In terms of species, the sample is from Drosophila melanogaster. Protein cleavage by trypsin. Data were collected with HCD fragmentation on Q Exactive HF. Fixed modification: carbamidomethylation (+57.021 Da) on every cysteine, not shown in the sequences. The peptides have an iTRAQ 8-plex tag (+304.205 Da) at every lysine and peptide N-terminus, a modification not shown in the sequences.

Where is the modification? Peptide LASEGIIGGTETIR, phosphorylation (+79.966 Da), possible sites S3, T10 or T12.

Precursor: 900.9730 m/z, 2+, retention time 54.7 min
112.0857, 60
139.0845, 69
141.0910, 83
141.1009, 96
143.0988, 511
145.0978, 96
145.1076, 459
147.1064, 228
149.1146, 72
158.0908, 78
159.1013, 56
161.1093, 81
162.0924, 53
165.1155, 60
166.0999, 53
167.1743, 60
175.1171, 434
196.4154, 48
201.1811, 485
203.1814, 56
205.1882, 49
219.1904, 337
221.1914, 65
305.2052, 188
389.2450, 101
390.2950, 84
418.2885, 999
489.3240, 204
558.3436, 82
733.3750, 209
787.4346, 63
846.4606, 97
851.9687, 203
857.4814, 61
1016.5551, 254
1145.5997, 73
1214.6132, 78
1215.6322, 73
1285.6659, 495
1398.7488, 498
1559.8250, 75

The signal assigned to y7 at 733.3750, y8 at 846.4606 and y10 at 1016.5551 is compatible with S3 and not with T10. Ion evidence (y3 at 389.2450, y7 at 733.3750 and y10 at 1016.5551) fits S3, not T12. Modification site S3, peptide LAS(+79.97)EGIIGGTETIR.

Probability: 0.99
Marked peaks:
418.2885,b1
1285.6659,y13-H3PO4
175.1171,y1
1016.5551,y10
733.3750,y7
489.3240,b2
851.9687,p-H3PO4^2
389.2450,y3
846.4606,y8
390.2950,a1
558.3436,b3-H3PO4
158.0908,y1-NH3
1214.6132,y12-H3PO4
1145.5997,y11
857.4814,b6-H3PO4
112.0857,Imm-R-NH3